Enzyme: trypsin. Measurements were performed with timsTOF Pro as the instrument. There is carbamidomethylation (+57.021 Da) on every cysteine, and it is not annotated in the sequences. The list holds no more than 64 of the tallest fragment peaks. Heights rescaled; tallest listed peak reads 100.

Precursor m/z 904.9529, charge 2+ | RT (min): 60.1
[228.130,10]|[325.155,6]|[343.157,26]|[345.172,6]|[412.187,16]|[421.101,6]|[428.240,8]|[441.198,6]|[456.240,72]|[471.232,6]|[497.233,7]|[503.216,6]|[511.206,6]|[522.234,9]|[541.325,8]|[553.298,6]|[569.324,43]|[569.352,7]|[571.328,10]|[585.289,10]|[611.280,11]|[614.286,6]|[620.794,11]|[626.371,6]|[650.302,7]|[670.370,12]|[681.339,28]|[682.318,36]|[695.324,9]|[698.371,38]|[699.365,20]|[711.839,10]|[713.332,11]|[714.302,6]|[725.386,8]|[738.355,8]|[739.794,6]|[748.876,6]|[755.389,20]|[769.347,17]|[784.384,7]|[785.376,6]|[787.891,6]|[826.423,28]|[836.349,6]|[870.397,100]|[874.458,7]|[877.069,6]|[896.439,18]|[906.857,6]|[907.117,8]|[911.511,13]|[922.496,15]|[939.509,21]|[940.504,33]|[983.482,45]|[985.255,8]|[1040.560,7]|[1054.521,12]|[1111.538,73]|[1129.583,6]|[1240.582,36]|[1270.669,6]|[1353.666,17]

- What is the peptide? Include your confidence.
  NLDILEGAITSAAQQGAH, probability 99%

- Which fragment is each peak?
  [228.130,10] b2|[325.155,6] b3-H2O|[343.157,26] b3|[345.172,6] ?|[412.187,16] y4|[421.101,6] ?|[428.240,8] ?|[441.198,6] ?|[456.240,72] b4|[471.232,6] ?|[497.233,7] ?|[503.216,6] ?|[511.206,6] ?|[522.234,9] ?|[541.325,8] ?|[553.298,6] ?|[569.324,43] b5|[569.352,7] ?|[571.328,10] ?|[585.289,10] ?|[611.280,11] y6|[614.286,6] ?|[620.794,11] y13++|[626.371,6] ?|[650.302,7] ?|[670.370,12] a6|[681.339,28] b6-NH3|[682.318,36] y7|[695.324,9] ?|[698.371,38] b6|[699.365,20] ?|[711.839,10] ?|[713.332,11] ?|[714.302,6] ?|[725.386,8] ?|[738.355,8] b7-NH3|[739.794,6] ?|[748.876,6] ?|[755.389,20] b7|[769.347,17] y8|[784.384,7] ?|[785.376,6] ?|[787.891,6] ?|[826.423,28] b8|[836.349,6] ?|[870.397,100] y9|[874.458,7] ?|[877.069,6] ?|[896.439,18] p-NH3++|[906.857,6] ?|[907.117,8] ?|[911.511,13] a9|[922.496,15] b9-NH3|[939.509,21] b9|[940.504,33] ?|[983.482,45] y10|[985.255,8] ?|[1040.560,7] b10|[1054.521,12] y11|[1111.538,73] y12|[1129.583,6] ?|[1240.582,36] y13|[1270.669,6] ?|[1353.666,17] y14

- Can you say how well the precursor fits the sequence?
  Calculated m/z 904.9605 implies an error of -8.4 ppm.

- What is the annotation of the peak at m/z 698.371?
  m/z 698.371: b6, the first 6 residues (NLDILE), charge 1+.

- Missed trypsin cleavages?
  Missed sites: 0.

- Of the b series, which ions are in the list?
  b2, b3, b4, b5, b6, b7, b8, b9 and b10.